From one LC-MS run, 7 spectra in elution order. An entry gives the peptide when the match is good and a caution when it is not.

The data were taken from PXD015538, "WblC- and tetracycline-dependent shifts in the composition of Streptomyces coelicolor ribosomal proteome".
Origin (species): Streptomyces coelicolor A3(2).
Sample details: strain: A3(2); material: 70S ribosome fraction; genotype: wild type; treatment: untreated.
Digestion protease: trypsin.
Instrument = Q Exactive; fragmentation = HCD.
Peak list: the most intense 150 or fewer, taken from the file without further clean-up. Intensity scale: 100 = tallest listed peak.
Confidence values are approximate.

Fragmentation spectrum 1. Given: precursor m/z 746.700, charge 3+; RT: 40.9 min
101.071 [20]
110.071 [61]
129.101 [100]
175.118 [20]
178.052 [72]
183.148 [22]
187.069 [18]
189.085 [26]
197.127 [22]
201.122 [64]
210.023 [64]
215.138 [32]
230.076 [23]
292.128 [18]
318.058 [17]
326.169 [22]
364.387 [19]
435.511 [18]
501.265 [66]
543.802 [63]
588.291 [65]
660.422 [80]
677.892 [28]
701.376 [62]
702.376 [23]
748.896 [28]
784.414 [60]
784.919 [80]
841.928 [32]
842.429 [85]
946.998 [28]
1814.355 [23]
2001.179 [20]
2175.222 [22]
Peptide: GGDDPLDASSVHPEAYPVVRR picked at isotope +1
Posterior probability: 0.90
Alternative assignments: none in contention
Protein's organism: Streptomyces coelicolor
Annotation:
y_15^2 M+1: 842.43
y_14^2 M+1: 784.92
y_9^2: 543.80
H immonium: 110.07
y_14^2: 784.41
y_15^2: 841.93
y_17^2: 947.00
y_13^2: 748.90
b_3: 230.08
internal DPL: 326.17
y_1: 175.12

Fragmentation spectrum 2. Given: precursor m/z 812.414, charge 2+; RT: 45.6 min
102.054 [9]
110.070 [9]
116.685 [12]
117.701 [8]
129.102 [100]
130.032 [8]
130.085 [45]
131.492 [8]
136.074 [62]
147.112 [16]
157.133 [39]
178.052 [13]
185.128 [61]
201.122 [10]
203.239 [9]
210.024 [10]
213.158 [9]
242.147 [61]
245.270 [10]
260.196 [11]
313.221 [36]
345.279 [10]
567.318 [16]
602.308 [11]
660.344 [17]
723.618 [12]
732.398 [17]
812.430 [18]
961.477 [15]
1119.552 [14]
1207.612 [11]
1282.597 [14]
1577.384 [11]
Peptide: IAGVYSANDGMAGGVIK picked at isotope +1
Posterior probability: 0.99
Alternative assignments: none in contention
Protein's organism: Streptomyces coelicolor
Annotation:
y_1-H2O: 129.10
Y immonium: 136.07
b_2: 185.13
b_3: 242.15
y_1-NH3: 130.09
a_2: 157.13
y_8: 732.40
y_1: 147.11
y_10: 961.48
y_13: 1282.60
y_12: 1119.55
y_2: 260.20
internal VI: 213.16

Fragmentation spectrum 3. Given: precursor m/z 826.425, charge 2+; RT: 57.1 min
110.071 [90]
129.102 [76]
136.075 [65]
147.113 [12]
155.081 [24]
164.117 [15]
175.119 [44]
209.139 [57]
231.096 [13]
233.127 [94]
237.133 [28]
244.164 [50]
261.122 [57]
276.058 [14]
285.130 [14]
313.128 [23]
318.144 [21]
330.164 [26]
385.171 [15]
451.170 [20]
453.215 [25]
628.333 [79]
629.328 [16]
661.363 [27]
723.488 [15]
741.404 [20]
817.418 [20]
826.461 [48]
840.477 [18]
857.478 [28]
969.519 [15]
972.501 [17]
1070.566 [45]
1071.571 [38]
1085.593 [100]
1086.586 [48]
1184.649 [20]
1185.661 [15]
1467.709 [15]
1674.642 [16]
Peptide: YGPYVTEVLPEGTPK picked at isotope +2
Posterior probability: 0.99
Alternative assignments: none in contention
Protein's organism: Streptomyces coelicolor
Annotation:
y_6: 628.33
y_1-H2O: 129.10
Y immonium: 136.08
y_2: 244.16
y_10: 1070.57
y_10 M+1: 1071.57
internal VTE: 330.16
b_3: 318.14
y_7: 741.40
y_8: 840.48
y_9: 969.52
internal PEGT: 385.17
y_1: 147.11

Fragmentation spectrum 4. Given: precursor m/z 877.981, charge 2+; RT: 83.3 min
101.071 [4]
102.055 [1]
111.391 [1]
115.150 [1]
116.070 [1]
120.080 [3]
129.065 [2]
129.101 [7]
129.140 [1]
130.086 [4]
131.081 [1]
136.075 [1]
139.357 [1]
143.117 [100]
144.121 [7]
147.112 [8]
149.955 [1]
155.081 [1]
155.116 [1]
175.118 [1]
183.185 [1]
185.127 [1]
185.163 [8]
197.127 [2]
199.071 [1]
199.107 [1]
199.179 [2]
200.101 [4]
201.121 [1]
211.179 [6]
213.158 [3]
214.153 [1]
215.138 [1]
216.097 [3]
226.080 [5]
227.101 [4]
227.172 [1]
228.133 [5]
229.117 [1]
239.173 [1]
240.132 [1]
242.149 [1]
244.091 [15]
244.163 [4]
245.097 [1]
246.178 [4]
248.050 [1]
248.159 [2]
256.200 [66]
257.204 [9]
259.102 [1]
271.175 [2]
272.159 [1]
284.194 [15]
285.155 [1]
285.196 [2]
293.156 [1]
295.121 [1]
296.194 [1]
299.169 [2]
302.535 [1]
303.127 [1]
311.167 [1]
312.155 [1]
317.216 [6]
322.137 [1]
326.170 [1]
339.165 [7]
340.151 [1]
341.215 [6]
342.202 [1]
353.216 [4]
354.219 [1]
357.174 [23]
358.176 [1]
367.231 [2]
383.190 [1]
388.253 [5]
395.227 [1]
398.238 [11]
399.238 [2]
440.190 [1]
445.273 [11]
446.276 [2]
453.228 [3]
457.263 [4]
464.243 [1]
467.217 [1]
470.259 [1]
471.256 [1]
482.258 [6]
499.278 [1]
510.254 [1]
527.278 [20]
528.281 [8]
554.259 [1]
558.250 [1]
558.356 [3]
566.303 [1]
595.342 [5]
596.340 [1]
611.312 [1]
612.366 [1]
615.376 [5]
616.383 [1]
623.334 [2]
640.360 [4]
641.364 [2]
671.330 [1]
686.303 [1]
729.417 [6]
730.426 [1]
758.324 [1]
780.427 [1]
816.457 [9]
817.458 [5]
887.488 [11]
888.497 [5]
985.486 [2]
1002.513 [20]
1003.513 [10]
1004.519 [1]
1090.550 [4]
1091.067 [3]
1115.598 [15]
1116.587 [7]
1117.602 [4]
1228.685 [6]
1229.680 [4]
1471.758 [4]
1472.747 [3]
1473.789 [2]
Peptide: [Carbamidomethyl]-LLNELLDASNGLGAAVK
Posterior probability: 0.60
Alternative assignments: none in contention
Annotation:
a_1: 143.12
a_2: 256.20
internal LNE: 357.17
y_11: 1002.51
b_4: 527.28
b_2: 284.19
y_12: 1115.60
internal NE: 244.09
b_3: 398.24
y_10: 887.49
y_5: 445.27
y_11 M+1: 1003.51
a_2 M+1: 257.20
y_9: 816.46
y_1: 147.11
b_4 M+1: 528.28
a_1 M+1: 144.12
internal LNE-H2O: 339.17
y_1-H2O: 129.10
y_3: 317.22
y_13: 1228.69
y_8: 729.42
internal NE-H2O: 226.08
y_9 M+1: 817.46
y_10 M+1: 888.50
y_7: 615.38
internal LN: 228.13
y_4: 388.25
y_15: 1471.76
y_13 M+1: 1229.68
y_1-NH3: 130.09
b_5: 640.36
internal GA-CO: 101.07
y_2: 246.18
internal GAA: 200.10
y_6: 558.36
internal NE-CO: 216.10
internal LL-CO: 199.18
y_11-NH3: 985.49
b_5-NH3: 623.33
internal GA: 129.07
b_3 M+1: 399.24
b_5 M+1: 641.36
internal GLGA: 299.17
b_2 M+1: 285.20
y_5 M+1: 446.28
internal LNE M+1: 358.18
y_7 M+1: 616.38
internal LD-CO: 201.12
y_8 M+1: 730.43
b_4-NH3: 510.25
y_11 M+2: 1004.52
internal SNG: 259.10
internal LD: 229.12
internal LGA: 242.15
internal LLD: 342.20
internal LNEL: 470.26
E immonium: 102.06
internal LL: 227.17
a_5: 612.37
internal NGL: 285.16
internal NE M+1: 245.10

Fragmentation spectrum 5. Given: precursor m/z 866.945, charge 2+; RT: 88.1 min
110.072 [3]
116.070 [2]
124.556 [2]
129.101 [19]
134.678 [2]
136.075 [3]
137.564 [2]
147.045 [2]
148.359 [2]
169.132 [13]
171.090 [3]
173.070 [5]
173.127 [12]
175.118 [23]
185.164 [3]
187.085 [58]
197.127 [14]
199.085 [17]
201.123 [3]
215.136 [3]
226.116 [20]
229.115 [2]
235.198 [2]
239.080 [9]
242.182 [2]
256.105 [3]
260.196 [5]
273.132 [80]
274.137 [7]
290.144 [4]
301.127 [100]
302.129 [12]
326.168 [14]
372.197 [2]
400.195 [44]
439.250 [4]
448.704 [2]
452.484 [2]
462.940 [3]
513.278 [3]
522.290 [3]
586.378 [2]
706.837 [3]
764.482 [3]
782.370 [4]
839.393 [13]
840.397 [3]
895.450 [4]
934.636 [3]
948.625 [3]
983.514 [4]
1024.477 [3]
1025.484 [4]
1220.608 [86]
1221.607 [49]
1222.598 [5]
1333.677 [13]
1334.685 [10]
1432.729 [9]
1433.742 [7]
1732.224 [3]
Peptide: [Carbamidomethyl]-GWVIPVEITVYEDR
Posterior probability: 0.70
Alternative assignments: none in contention
Annotation:
b_2: 301.13
y_10: 1220.61
a_2: 273.13
y_10 M+1: 1221.61
b_3: 400.20
y_1: 175.12
internal PVE: 326.17
internal PV: 197.13
internal PV-CO: 169.13
internal TV-CO: 173.13
b_2 M+1: 302.13
a_2 M+1: 274.14
y_7: 895.45
y_2: 290.14
internal IPVE: 439.25
internal TV: 201.12
internal IT: 215.14
Y immonium: 136.08
b_4: 513.28
a_3: 372.20
internal VE: 229.12

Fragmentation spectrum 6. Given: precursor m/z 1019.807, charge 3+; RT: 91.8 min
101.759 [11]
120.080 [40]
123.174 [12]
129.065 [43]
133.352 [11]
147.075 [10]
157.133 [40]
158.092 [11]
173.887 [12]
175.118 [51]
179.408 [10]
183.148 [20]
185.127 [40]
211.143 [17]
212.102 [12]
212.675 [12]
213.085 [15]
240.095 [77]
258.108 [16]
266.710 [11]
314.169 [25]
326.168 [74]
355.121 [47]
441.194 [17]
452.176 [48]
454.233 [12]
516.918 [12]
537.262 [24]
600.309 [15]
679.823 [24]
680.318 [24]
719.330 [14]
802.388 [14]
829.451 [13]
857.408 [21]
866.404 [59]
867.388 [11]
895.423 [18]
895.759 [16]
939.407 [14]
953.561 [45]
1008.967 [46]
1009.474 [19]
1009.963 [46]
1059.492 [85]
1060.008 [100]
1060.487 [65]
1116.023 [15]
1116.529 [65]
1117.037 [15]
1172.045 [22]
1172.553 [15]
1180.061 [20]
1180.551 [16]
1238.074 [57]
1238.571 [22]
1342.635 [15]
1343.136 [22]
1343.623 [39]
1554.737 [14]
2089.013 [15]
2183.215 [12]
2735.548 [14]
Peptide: EQDPLDQLTGLDELMPQREETQWER picked at isotope +1
Posterior probability: 0.90
Alternative assignments: none in contention
Protein's organism: Streptomyces coelicolor
Annotation:
y_17^2: 1059.49
b_2-H2O: 240.10
internal DPL: 326.17
y_18^2 M+1: 1116.53
y_13^2: 866.40
y_1: 175.12
b_4-H2O: 452.18
b_3-H2O: 355.12
y_16^2: 1008.97
y_10^2: 679.82
y_22^2 M+1: 1343.14
y_13-H2O^2: 857.41
y_19^2: 1180.06
y_16^2 M+1: 1009.47
internal DPLD: 441.19
b_2: 258.11
y_22^2: 1342.64
y_18^2: 1116.02
y_18^2 M+2: 1117.04
y_1-NH3: 158.09

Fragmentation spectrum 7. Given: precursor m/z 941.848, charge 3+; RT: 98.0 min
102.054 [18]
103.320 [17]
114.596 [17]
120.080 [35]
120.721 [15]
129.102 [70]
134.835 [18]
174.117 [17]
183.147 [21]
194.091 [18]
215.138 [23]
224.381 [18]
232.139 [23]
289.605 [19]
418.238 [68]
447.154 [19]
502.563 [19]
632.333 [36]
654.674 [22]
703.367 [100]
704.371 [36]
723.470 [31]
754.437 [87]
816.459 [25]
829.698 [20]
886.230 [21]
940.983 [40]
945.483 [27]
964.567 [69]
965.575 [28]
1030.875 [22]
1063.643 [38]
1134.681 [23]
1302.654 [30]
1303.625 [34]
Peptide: LRELLEPLVASQGLDLEEIAVDSVGR picked at isotope +2
Posterior probability: 0.90
Alternative assignments: none in contention
Protein's organism: Streptomyces coelicolor
Annotation:
y_7: 703.37
b_6: 754.44
b_8: 964.57
y_4: 418.24
b_9: 1063.64
y_7 M+1: 704.37
y_6: 632.33
y_12: 1302.65
b_8 M+1: 965.58
y_9: 945.48
y_8: 816.46
b_10: 1134.68
y_2: 232.14
E immonium: 102.05